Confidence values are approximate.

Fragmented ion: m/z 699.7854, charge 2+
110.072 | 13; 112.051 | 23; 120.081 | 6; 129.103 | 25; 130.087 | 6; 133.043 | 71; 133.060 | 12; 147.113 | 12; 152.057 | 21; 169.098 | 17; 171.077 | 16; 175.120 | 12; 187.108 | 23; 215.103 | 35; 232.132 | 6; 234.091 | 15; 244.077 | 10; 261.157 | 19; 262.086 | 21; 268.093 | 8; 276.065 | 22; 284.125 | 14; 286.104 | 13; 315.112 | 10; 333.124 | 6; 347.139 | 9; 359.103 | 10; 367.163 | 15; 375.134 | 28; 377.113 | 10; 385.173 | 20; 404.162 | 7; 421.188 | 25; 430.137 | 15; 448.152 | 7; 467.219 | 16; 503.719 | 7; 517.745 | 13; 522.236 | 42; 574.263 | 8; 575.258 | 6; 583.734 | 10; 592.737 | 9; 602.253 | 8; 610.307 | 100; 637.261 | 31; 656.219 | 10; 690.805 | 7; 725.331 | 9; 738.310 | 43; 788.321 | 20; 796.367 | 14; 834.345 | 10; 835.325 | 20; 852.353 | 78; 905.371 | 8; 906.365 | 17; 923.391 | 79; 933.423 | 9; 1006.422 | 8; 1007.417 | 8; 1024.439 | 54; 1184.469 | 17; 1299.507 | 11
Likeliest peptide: VDC[Carbamidomethyl]TANTN[Deamidated]TC[Carbamidomethyl]NK
P(correct): 0.99
Molecular formula: C52H87N17O24S2
Calculated mass: 1397.5551 Da
Mass error: +0.8 ppm
Neutral mass: 1397.556 Da
Order taken from the database: none
Peak identities:
- 147.113: y1 +K
- 261.157: y2 +N
- 421.188: y3 +C[Carbamidomethyl]
- 522.236: y4 +T
- 637.261: y5 +N[Deamidated]
- 738.310: y6 +T
- 852.353: y7 +N
- 923.391: y8 +A
- 1024.439: y9 +T
- 1184.469: y10 +C[Carbamidomethyl]
- 592.737: y10++
- 1299.507: y11 +D
- 215.103: b2 +VD
- 375.134: b3 +C[Carbamidomethyl]
- 129.103: y1-H2O
- 130.087: y1-NH3
- 404.162: y3-NH3
- 834.345: y7-H2O
- 835.325: y7-NH3
- 906.365: y8-NH3
- 1006.422: y9-H2O
- 1007.417: y9-NH3
- 503.719: y9-H2O++
- 583.734: y10-H2O++
- 187.108: a2
- 347.139: a3
- 234.091: int(C[Carbamidomethyl]T-CO)
- 244.077: int(C[Carbamidomethyl]T-H2O)
- 262.086: int(C[Carbamidomethyl]T)
- 276.065: int(DC[Carbamidomethyl])
- 315.112: int(C[Carbamidomethyl]TA-H2O)
- 333.124: int(C[Carbamidomethyl]TA)
- 359.103: int(DC[Carbamidomethyl]T-H2O)
- 377.113: int(DC[Carbamidomethyl]T)
- 448.152: int(DC[Carbamidomethyl]TA)
- 133.043: C(cam) immonium

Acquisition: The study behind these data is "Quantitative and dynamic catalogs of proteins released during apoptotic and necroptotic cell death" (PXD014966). In terms of species, the sample is from Homo sapiens. The sample: treatment: vehicle (DMSO); time: 7 h; method: label-free. Digestion: trypsin. Fragmentation = HCD.